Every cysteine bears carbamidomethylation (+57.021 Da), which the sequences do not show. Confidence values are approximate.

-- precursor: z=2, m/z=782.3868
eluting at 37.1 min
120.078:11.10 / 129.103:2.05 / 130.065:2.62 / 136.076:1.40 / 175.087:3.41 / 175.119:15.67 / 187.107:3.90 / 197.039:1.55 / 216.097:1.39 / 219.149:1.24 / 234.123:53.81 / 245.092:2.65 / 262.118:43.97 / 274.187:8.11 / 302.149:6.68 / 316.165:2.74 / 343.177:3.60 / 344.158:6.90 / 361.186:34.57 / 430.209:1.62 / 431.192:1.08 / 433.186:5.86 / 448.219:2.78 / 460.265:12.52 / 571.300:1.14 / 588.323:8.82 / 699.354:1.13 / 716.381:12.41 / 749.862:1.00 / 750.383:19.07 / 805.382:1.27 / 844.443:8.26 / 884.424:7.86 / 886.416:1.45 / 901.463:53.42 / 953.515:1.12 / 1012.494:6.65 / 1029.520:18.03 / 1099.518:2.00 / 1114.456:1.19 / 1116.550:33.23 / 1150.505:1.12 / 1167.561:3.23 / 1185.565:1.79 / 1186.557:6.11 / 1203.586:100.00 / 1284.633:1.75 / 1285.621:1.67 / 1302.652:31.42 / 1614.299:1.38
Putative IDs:
1. NFVSSQGQQQWVR, 99%
Calculated mass: 1562.7590 Da
Explained intensity: 86%
Backbone bonds with an ion: 11 of 12
Protein match: Uncharacterized protein (SMACR_00508, A0A8S9A3A0)
Species: Sordaria macrospora
Annotation: y1 = 175.12, y2 = 274.19, y3 = 460.27, y4 = 588.32, y5 = 716.38, y6 = 844.44, y7 = 901.46, y8 = 1029.52, y9 = 1116.55, y10 = 1203.59, y11 = 1302.65, b2 = 262.12, b3 = 361.19, b4 = 448.22, y4-NH3 = 571.30, y5-NH3 = 699.35, y8-NH3 = 1012.49, y9-NH3 = 1099.52, y10-H2O = 1185.57, y10-NH3 = 1186.56, y11-H2O = 1284.63, y11-NH3 = 1285.62, b2-NH3 = 245.09, b3-H2O = 343.18, b3-NH3 = 344.16, b4-H2O = 430.21, b4-NH3 = 431.19, a2 = 234.12, internal-VS = 187.11, internal-SQ = 216.10

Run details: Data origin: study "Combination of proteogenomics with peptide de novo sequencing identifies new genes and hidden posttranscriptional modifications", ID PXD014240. Origin (species): Sordaria macrospora. Protein digestion was performed with trypsin.